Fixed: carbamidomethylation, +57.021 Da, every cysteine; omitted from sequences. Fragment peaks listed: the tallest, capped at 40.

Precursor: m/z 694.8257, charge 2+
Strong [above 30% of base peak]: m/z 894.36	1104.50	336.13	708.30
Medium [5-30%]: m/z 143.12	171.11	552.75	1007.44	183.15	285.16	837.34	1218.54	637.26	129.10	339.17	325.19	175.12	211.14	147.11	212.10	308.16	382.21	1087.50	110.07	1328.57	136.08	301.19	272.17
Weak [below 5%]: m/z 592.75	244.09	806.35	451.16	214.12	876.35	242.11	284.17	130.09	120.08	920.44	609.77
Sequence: not identified
Precursor neutral mass: 1387.637 Da

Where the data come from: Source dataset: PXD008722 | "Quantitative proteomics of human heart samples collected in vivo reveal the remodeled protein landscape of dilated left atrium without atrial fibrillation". In terms of species, the sample is from Homo sapiens. Sample conditions: material: right atrium biopsy; clinical group: mitral valve regurgitation; fraction: 4. Enzyme: trypsin. Data were collected with HCD fragmentation on Q Exactive.